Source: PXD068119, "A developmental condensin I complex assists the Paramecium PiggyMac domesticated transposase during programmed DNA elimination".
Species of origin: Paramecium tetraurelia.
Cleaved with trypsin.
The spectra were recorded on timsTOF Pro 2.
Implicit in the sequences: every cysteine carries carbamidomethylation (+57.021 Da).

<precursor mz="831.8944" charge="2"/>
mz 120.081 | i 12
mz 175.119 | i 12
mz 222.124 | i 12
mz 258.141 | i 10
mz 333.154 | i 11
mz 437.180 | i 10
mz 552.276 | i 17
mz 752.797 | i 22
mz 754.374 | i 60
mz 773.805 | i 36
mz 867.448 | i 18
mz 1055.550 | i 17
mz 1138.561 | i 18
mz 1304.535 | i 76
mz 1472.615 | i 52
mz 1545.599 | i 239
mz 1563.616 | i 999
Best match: FGQQM(ox)STITTNYQK
Posterior probability: 90%
Chemical formula: C71H111N19O25S; Calculated mass: 1661.7719 Da; Precursor error: +1.4 ppm; Matched intensity: 9%; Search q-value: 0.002; Observed mass: 1661.774 Da; Order taken from the database: F1-Q3, Q4-M5, S6-T7, N11-K14
Matched peaks: 120.08 [immonium F], 258.14 [y2-NH3], 333.15 [b3], 552.28 [y4], 754.37 [y6], 867.45 [y7], 1055.55 [y9]